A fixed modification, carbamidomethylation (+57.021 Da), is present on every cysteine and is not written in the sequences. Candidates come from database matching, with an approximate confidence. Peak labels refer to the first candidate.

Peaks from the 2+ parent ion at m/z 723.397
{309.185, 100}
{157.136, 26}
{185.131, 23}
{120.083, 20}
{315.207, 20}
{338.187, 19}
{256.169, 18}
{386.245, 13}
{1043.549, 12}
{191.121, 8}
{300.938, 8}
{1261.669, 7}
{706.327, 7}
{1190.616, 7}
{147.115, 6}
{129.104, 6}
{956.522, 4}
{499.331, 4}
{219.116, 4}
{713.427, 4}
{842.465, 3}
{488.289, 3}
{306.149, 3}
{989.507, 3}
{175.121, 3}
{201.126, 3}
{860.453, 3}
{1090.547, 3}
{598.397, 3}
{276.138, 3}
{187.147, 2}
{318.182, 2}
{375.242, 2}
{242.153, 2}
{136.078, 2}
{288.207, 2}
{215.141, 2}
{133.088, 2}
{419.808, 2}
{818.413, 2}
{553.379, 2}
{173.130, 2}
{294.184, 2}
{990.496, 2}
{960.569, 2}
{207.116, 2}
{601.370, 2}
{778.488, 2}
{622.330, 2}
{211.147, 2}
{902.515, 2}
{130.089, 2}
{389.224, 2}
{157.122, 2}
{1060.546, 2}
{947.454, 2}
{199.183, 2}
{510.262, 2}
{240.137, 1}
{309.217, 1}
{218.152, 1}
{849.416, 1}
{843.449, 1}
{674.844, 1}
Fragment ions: 157.136 is a2, 185.131 is b2, 120.083 is immonium F, 315.207 is y3, 256.169 is b3, 386.245 is y4, 1043.549 is y10, 191.121 is internal AF-CO, 1261.669 is y12, 1190.616 is y11, 147.115 is y1, 129.104 is y1-H2O, 956.522 is y9, 499.331 is y5, 219.116 is internal AF, 713.427 is y7, 842.465 is y8, 306.149 is internal AFS, 201.126 is y2-NH3, 598.397 is y6, 622.330 is y12-H2O++, 130.089 is y1-NH3, 1060.546 is b10, 947.454 is b9, 240.137 is internal APA, 218.152 is y2
Suggested sequence: AIAFSNEDVIAPAK
Confidence: 99%
Modifications: none; Bond coverage: 12 of 13; Source protein: Large ribosomal subunit protein uL10 (rplJ, A0A2R7ZTL2); Observed mass: 1444.779 Da

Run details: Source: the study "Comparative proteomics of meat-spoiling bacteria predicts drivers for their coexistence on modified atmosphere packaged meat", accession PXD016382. Sample conditions: material: bacterial cells; medium: meat simulation medium; time: exponential growth phase. Digestion enzyme: trypsin. Tandem mass spectra were obtained on Q Exactive HF-X by means of HCD fragmentation.